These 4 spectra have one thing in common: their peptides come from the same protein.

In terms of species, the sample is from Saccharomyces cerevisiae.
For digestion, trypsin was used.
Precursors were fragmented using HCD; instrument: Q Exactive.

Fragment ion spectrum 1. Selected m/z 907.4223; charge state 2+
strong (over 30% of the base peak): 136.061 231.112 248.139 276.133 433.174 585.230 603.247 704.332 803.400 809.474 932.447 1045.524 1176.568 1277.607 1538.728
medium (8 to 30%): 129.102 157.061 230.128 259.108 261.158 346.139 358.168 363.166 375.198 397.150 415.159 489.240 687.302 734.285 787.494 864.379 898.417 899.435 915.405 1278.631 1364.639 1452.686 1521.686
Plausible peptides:
  QFSSSTMIEVTNNNNK | almost certain, 99%
Peak identities:
- y6, 704.332
- y8, 932.447
- a2, 248.139
- y9, 1045.524
- y7, 803.400
- b2, 276.133
- b4-NH3, 433.174
- y10, 1176.568
- y14, 1538.728
- y11, 1277.607
- b2-NH3, 259.108
- b3, 363.166
- b8-H2O, 864.379
- y1-H2O, 129.102
- y4, 489.240
- b3-NH3, 346.139
- y8-NH3, 915.405
- y3, 375.198
- y12, 1364.639
- parent-H2O^2+, 898.417
- y14-NH3, 1521.686
- y6-NH3, 687.302
- y2, 261.158
- y3-NH3, 358.168

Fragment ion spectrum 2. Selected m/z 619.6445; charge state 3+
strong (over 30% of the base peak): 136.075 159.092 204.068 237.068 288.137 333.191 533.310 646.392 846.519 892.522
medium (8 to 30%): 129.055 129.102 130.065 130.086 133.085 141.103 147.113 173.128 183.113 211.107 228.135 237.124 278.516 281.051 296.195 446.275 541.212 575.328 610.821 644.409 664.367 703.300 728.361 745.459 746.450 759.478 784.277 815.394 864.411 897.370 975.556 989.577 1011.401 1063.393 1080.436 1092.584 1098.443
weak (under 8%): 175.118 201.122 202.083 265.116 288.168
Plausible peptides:
  LNSSHDNENSLLSLWK | almost certain, 99%
Peak identities:
- y5, 646.392
- y4, 533.310
- y2, 333.191
- immonium W, 159.092
- y7, 846.519
- y1-H2O, 129.102
- internal SL-CO, 173.128
- y1, 147.113
- y6, 759.478
- b2, 228.135
- y1-NH3, 130.086
- b10-NH3^2+, 541.212
- internal SL-H2O, 183.113
- b2-NH3, 211.107
- b8, 897.370
- y14^2+, 815.394
- b10, 1098.443
- y12^2+, 728.361
- b10-H2O, 1080.436
- y3, 446.275
- b9, 1011.401
- internal SL, 201.122
- internal NS, 202.083

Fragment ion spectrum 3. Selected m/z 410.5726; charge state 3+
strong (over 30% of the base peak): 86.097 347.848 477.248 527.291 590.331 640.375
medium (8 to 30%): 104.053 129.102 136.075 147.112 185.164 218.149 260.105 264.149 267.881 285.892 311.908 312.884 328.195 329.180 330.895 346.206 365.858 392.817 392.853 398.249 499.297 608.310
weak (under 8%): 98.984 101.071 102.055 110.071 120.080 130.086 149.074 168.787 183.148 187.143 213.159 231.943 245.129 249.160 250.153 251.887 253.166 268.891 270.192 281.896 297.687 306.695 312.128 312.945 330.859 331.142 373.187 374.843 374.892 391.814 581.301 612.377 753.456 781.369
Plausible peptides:
  LRQELLMQAK | almost certain, 99%
Peak identities:
- immonium L/I, 86.097
- b4, 527.291
- y4, 477.248
- b5, 640.375
- y5, 590.331
- y2, 218.149
- y3-NH3, 329.180
- a4, 499.297
- y1-H2O, 129.102
- y1, 147.112
- b3, 398.249
- y3, 346.206
- immonium M, 104.053
- b4^2+, 264.149
- y3-H2O, 328.195
- internal MQ, 260.105
- immonium Q, 101.071
- internal LMQ, 373.187
- y1-NH3, 130.086
- b2, 270.192
- immonium E, 102.055
- internal MQA, 331.142
- a5, 612.377
- b2-NH3, 253.166
- internal LM, 245.129
- b6, 753.456

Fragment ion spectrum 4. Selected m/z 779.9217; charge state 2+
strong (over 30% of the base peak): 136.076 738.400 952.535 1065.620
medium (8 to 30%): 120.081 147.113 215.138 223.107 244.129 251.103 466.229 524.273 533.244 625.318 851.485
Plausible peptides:
  YSSGVITLLTTFEK | almost certain, 99%
Peak identities:
- immonium Y, 136.076
- y9, 1065.620
- y8, 952.535
- y6, 738.400
- y7, 851.485
- internal SGV, 244.129
- a2, 223.107
- y5, 625.318
- y1, 147.113
- immonium F, 120.081
- y4, 524.273
- b2, 251.103
- internal IT, 215.138

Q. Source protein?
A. Styryl dye vacuolar localization protein 3 (SVL3, Q03088).

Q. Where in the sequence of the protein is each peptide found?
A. YSSGVITLLTTFEK (176-189), LNSSHDNENSLLSLWK (267-282), LRQELLMQAK (386-395), QFSSSTMIEVTNNNNK (712-727).

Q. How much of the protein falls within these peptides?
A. 7% coverage, from 56 of 825 residues.